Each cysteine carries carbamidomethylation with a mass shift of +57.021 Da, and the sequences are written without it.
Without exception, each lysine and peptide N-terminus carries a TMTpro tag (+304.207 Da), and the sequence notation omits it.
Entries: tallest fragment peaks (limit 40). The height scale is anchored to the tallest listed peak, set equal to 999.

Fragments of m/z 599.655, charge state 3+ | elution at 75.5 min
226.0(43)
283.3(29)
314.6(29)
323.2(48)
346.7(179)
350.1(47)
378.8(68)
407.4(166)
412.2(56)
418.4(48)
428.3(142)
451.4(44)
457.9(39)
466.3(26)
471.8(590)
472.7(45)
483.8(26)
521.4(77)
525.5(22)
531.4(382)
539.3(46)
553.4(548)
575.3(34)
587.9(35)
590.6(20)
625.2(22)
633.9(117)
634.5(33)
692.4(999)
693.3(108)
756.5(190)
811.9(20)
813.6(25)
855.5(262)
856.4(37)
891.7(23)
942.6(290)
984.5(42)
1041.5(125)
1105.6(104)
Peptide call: ILPQGEYPEYQR, probability 0.99
Share of listed intensity explained: 87%
Bonds covered: 8 of 11
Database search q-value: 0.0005
Protein's organism: Mus musculus
Fragment ions:
226.0(43) = n/a
283.3(29) = n/a
314.6(29) = n/a
323.2(48) = n/a
346.7(179) = y5(2+)
350.1(47) = n/a
378.8(68) = n/a
407.4(166) = b5(2+)
412.2(56) = n/a
418.4(48) = b1
428.3(142) = y6(2+)
451.4(44) = n/a
457.9(39) = n/a
466.3(26) = y3
471.8(590) = b6(2+)
472.7(45) = n/a
483.8(26) = y7-18(2+)
521.4(77) = y8(2+)
525.5(22) = n/a
531.4(382) = b2
539.3(46) = n/a
553.4(548) = b7(2+)
575.3(34) = n/a
587.9(35) = n/a
590.6(20) = n/a
625.2(22) = n/a
633.9(117) = y10(2+)
634.5(33) = n/a
692.4(999) = y5
693.3(108) = y5 isotope
756.5(190) = b4
811.9(20) = b11(2+)
813.6(25) = b5
855.5(262) = y6
856.4(37) = y6 isotope
891.7(23) = n/a
942.6(290) = b6
984.5(42) = y7
1041.5(125) = y8
1105.6(104) = b7

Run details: Sampled organism(s): Mus musculus. The sample: material: retina; mixed conditions: nine mouse strains at 4, 12 and 18 months, both sexes, plus pooled carrier channel. The sample was digested using trypsin. MS/MS on Orbitrap Eclipse, fragmentation by CID. Expect fragment mass errors of up to 0.5 m/z.